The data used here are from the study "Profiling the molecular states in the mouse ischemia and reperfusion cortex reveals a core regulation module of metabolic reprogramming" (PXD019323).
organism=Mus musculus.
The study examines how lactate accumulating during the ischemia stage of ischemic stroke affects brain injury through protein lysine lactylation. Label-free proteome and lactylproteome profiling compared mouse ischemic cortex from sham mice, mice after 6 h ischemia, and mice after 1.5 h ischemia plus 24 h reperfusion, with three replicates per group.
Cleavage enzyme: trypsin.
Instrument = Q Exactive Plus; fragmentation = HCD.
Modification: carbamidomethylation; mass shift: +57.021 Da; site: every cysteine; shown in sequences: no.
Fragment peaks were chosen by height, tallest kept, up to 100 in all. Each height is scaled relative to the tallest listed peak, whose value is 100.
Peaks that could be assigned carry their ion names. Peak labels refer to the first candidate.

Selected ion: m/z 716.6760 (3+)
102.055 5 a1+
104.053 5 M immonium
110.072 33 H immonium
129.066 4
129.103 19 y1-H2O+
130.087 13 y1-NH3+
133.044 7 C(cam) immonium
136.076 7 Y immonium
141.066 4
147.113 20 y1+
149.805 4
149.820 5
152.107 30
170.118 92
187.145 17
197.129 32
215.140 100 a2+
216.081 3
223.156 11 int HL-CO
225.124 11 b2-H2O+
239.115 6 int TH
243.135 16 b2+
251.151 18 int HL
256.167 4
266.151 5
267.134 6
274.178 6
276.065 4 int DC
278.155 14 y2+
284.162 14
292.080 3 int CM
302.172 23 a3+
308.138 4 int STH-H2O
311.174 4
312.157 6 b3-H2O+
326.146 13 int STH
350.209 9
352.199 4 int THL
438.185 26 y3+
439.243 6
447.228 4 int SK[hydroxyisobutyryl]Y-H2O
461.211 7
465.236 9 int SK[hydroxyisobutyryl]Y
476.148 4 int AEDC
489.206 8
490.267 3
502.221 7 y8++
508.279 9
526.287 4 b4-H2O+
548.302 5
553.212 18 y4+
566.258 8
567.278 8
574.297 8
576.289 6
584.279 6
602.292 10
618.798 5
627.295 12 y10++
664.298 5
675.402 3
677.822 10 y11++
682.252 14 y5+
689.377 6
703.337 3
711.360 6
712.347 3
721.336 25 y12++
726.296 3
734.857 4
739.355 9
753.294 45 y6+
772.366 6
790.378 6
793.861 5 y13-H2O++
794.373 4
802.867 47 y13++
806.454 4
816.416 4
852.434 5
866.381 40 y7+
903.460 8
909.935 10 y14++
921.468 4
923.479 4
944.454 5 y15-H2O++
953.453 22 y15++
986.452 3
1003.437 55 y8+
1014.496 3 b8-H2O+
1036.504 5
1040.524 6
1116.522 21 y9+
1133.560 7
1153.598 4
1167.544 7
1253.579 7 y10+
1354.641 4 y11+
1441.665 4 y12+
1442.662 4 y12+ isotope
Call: ELSK[hydroxyisobutyryl]YSTHLHLAEDCMK (90%)
PTMs: hydroxyisobutyrylation on K4 | Chemical formula: C92H146N24O31S2 | Precursor mass error: +1.6 ppm | Explained intensity: 62% | Bonds covered: 15 of 16 | Protein match: Syntaxin-binding protein 1 (Stxbp1, O08599) | Position in protein: 340-356 | Organism: Mus musculus | Residues whose order the peaks leave open: E1-L2